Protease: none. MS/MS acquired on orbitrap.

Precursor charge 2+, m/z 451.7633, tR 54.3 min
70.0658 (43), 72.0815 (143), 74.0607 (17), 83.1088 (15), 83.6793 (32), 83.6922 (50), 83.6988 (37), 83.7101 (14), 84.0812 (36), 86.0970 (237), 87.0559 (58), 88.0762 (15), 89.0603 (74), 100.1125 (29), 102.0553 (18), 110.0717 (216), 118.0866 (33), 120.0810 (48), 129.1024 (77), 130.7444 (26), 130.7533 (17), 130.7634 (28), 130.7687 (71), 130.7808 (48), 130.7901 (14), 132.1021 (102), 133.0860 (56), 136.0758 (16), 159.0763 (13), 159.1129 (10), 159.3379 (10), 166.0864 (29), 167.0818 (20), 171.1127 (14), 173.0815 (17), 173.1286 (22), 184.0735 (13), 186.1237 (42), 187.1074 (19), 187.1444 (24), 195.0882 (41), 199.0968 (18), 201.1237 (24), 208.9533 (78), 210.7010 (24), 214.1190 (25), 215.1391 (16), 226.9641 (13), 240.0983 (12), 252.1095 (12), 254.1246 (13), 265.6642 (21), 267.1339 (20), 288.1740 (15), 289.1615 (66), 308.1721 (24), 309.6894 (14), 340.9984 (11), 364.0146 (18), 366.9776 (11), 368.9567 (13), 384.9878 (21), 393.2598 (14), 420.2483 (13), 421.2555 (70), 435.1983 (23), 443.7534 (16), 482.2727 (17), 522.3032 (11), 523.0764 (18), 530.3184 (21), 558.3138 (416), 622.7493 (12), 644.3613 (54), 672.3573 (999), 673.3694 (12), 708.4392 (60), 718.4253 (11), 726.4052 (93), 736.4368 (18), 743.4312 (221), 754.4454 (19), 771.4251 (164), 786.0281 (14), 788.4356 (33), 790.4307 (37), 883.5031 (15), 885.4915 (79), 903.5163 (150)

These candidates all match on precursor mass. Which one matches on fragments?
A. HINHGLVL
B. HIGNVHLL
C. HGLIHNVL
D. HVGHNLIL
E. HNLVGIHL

It's C: HGLIHNVL.

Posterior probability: 99%
Ions assigned: {"immonium V": 72.0815, "immonium L/I": 86.0970, "immonium N": 87.0559, "immonium H": 110.0717, "y1": 132.1021, "internal-GL": 171.1127, "internal-NV-CO": 186.1237, "b2": 195.0882, "internal-NV": 214.1190, "internal-HN": 252.1095, "b3": 308.1721, "a4": 393.2598, "b4": 421.2555, "y4": 482.2727, "a5": 530.3184, "b5": 558.3138, "a6": 644.3613, "b6": 672.3573, "y6": 708.4392, "a7": 743.4312, "b7": 771.4251}